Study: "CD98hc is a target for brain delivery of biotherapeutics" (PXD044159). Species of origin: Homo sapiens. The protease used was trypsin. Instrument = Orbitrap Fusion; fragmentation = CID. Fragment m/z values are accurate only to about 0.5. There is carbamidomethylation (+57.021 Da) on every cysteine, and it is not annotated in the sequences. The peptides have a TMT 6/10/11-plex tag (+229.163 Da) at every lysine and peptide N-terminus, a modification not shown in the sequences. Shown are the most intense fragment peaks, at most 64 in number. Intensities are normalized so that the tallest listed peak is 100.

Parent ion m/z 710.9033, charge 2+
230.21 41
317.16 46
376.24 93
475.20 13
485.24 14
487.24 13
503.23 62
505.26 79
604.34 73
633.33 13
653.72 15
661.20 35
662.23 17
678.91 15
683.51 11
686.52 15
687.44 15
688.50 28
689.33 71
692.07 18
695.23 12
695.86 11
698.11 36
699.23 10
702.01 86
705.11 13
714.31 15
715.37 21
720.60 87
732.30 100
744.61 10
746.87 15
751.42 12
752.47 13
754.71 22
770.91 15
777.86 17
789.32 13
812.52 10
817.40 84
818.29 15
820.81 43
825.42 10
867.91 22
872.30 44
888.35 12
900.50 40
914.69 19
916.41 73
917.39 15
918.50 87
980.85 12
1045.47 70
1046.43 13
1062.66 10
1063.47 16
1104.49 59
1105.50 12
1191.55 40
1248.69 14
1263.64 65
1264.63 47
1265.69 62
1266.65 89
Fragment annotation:
m/z 376.24: y1 +K
m/z 505.26: y2 +E
m/z 604.34: y3 +V
m/z 732.30: y4 +Q
m/z 918.50: y5 +W
m/z 1104.49: y6 +W
m/z 317.16: b1 +S
m/z 503.23: b2 +W
m/z 689.33: b3 +W
m/z 817.40: b4 +Q
m/z 916.41: b5 +V
m/z 1045.47: b6 +E
m/z 487.24: y2-H2O
m/z 715.37: y4-NH3
m/z 485.24: b2-H2O
m/z 475.20: a2
m/z 661.20: a3
m/z 702.01: precursor-H2O++
m/z 818.29: b4 isotope
m/z 917.39: b5 isotope
m/z 1046.43: b6 isotope
m/z 1105.50: y6 isotope
Peptide: SWWQVEK [99%]
Molecular formula: C62[13C]8H103N13[15N]2O16; Theoretical neutral mass: 1419.7916 Da; Precursor mass error: +0.3 ppm; Bonds covered: 6 of 6; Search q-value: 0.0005; Species: Homo sapiens; Precursor neutral mass: 1419.792 Da; Order not fixed by the main ion series: none